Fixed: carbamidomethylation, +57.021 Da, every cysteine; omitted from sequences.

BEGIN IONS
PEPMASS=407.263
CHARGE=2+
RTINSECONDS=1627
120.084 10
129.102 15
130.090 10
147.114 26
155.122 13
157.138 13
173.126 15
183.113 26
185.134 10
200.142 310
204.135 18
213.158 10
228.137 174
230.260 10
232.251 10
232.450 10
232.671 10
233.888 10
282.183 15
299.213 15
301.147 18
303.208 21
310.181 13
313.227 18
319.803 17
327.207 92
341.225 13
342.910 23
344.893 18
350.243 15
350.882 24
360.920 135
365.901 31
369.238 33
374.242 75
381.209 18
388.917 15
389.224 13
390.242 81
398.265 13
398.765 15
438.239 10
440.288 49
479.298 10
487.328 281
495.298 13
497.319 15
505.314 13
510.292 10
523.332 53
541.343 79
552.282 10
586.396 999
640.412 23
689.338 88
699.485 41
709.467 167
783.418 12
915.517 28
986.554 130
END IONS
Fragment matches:
129.10  y1-H2O
130.09  y1-NH3
147.11  y1
200.14  a2
228.14  b2
299.21  a3
303.21  y3
310.18  b3-NH3
327.21  b3
350.24  y7++
374.24  y4
398.27  parent-H2O++
440.29  b4
487.33  y5
586.40  y6
699.49  y7
Rank 1: NLVLAGVK
Confidence: high
Formula: C37H68N10O10
Explained intensity: 62%

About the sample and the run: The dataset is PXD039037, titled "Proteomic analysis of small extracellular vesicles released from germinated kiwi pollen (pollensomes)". The sample was obtained from Actinidia chinensis. The sample: material: extracellular vesicles from pollen; treatment: germinated pollen; medium: germination medium (10% sucrose, boric acid, calcium nitrate). Cleaved with trypsin. MS used: TripleTOF 6600.